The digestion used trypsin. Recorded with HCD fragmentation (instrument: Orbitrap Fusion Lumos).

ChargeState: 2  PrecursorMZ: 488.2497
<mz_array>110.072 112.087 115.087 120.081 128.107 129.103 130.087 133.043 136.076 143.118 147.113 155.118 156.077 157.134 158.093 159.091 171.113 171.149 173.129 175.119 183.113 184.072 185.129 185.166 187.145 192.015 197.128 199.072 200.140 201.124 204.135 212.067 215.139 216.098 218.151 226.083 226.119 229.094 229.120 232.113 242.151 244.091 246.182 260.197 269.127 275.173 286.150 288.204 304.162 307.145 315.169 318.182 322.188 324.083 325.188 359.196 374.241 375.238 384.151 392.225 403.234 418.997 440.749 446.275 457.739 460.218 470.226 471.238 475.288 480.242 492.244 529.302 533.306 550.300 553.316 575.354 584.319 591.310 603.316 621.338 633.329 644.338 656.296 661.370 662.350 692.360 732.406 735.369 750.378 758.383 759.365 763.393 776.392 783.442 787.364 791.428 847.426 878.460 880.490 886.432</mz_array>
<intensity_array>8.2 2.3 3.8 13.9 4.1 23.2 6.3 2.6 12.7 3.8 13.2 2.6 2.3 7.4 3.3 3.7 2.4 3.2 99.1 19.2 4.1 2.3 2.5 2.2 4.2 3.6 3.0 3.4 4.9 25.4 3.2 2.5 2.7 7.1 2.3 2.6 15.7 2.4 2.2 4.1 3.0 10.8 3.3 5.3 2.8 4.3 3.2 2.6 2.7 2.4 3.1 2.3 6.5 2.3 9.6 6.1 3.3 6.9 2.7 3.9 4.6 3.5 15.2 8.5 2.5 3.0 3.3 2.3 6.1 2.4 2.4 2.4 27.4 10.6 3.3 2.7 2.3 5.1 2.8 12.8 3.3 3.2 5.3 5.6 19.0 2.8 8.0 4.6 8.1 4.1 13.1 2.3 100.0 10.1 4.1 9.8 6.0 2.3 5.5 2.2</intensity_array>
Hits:
* (cam)-ADAWTVGAK (confidence 0.25)
* AD(cam)AWTVGAK (confidence 0.10)
Peak identities for the first candidate: 129.103: y1-H2O+, 130.087: y1-NH3+, 147.113: y1+, 159.091: W immonium, 200.140: y2-H2O+, 201.124: y2-NH3+, 216.098: a2+, 218.151: y2+, 226.083: b2-H2O+, 244.091: b2+, 275.173: y3+, 374.241: y4+, 475.288: y5+, 644.338: y6-NH3+, 661.370: y6+, 732.406: y7+, 847.426: y8+